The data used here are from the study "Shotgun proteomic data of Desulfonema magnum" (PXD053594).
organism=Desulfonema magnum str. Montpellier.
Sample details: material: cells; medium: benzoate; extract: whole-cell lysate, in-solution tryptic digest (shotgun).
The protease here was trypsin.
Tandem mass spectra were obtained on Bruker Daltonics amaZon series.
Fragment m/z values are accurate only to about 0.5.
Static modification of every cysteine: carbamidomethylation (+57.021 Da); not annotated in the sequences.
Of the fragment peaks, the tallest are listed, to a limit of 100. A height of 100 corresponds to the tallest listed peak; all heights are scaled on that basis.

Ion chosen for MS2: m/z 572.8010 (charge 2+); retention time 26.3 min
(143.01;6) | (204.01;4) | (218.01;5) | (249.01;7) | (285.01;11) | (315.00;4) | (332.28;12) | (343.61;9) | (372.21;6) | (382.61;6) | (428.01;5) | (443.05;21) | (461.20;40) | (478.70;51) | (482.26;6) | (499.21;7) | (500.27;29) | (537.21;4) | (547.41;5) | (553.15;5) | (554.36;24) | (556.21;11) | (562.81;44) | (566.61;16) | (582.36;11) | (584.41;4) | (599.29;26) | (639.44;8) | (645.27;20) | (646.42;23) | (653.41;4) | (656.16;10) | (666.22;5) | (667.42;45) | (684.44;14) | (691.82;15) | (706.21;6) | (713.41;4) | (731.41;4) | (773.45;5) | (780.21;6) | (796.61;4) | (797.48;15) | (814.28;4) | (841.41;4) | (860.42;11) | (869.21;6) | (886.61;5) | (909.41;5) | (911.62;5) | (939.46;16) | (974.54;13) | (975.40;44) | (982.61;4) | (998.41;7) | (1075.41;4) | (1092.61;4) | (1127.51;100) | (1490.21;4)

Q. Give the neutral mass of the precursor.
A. Applying (m/z − 1.00728) × 2 yields 1143.587 Da.

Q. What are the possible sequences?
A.
  VANSQAIENAK [very high]

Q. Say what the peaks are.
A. 218.01: y2 +AK | 332.28: y3 +N | 461.20: y4 +E | 645.27: y6 +AI | 773.45: y7 +Q | 860.42: y8 +S | 974.54: y9 +N | 285.01: b3 +VAN | 372.21: b4 +S | 500.27: b5 +Q | 684.44: b7 +AI | 998.41: b10 +ENA | 556.21: y5-H2O | 478.70: y9-H2O 2+ | 482.26: b5-H2O | 553.15: b6-H2O | 554.36: b6-NH3 | 666.22: b7-H2O | 667.42: b7-NH3 | 909.41: b9-H2O | 143.01: a2